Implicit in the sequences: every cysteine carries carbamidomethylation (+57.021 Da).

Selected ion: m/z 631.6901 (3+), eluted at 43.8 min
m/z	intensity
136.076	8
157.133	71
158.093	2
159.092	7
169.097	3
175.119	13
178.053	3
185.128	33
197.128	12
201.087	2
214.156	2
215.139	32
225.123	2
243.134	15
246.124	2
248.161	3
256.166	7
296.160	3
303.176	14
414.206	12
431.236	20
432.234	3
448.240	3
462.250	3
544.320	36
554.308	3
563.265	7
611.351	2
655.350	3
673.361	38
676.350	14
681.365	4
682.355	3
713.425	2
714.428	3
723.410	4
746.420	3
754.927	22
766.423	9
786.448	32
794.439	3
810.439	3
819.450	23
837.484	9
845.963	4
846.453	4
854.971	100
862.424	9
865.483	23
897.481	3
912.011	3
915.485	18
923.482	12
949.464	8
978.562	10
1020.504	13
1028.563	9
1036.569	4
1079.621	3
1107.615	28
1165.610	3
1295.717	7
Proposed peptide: ALAEGRPAVLEIELQGAR, probability 0.99
Modified residues: none
Chemical formula: C82H141N25O26
Calculated mass: 1892.0480 Da
Matched intensity: 74%
Bond coverage: 13 of 17
Protein match: Guanylate kinase (gmk, A0A9R0U803)
Position in protein: 114-131
Peak identities: 175.119 is y1, 303.176 is y3, 431.236 is y4, 544.320 is y5, 673.361 is y6, 786.448 is y7, 915.485 is y8, 1028.563 is y9, 1295.717 is y12, 754.927 is y14 2+, 819.450 is y15 2+, 854.971 is y16 2+, 185.128 is b2, 256.166 is b3, 766.423 is b8, 865.483 is b9, 978.562 is b10, 1107.615 is b11, 554.308 is b11 2+, 158.093 is y1-NH3, 414.206 is y4-NH3, 655.350 is y6-H2O, 897.481 is y8-H2O, 746.420 is y14-NH3 2+, 810.439 is y15-H2O 2+, 845.963 is y16-H2O 2+, 846.453 is y16-NH3 2+, 723.410 is b14-NH3 2+, 157.133 is a2, 1079.621 is a11, 169.097 is int(PA), 201.087 is int(AE)
Apparently also in the isolation window: EIASWLDAETK, charge 2, m/z 631.82; its peaks: 243.134 is b2, 248.161 is y2, 448.240 is y4, 563.265 is y5, 676.350 is y6, 862.424 is y7, 949.464 is y8

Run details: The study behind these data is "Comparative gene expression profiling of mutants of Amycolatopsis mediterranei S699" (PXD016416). This one is from Amycolatopsis mediterranei S699. Proteome profiling compares wild type Amycolatopsis mediterranei S699 with the mutant DCO#34, which produces 24-desmethylrifamycin B, at 42 h and 96 h of growth to study how rifamycin and its analog are made. A strain that does not produce the analog serves as negative control. Sample conditions: material: cells. Digested with trypsin. The mass spectrometer was Q Exactive.